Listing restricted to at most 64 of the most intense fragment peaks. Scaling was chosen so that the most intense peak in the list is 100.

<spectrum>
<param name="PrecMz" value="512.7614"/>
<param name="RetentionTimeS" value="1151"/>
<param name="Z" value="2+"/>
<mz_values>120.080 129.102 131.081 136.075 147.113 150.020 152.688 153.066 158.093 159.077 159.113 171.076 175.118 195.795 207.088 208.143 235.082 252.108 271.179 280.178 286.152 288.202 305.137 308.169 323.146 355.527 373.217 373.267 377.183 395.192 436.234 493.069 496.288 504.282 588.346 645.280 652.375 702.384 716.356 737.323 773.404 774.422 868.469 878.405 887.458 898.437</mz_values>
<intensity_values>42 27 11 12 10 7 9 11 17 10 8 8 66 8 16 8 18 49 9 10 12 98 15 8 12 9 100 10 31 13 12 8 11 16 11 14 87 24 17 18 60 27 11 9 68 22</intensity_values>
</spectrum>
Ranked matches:
#1 HNALADDLR: 99%
Modified residues: none
Calculated mass: 1023.5098 Da
Mass error: -1.5 ppm
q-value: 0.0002
Source protein: Ubiquitin-conjugating enzyme E2 J2 (ubc-15, A0A1T5HUK0)
Position in protein: 392-400
Organism: Caenorhabditis elegans
Order not shown by the fragments: A5-D7
Assigned peaks: y2 = 288.202 | y8 = 887.458 | y1 = 175.118 | y7 = 773.404 | b2 = 252.108 | y6 = 702.384 | b7 = 737.323 | b2-NH3 = 235.082 | y1-NH3 = 158.093 | b3-H2O = 305.137 | b4 = 436.234 | b3 = 323.146 | y2-NH3 = 271.179

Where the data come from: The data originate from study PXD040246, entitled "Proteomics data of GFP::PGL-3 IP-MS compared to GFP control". The sample is from Caenorhabditis elegans. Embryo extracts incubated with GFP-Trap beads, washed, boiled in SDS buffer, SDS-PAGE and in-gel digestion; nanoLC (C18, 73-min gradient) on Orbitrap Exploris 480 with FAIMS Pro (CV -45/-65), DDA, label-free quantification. Conditions of this sample: material: embryos; treatment: heat stress (26 °C); extract: GFP-Trap immunoprecipitation. Proteins were proteolysed with trypsin. Setup: Orbitrap Exploris 480, HCD.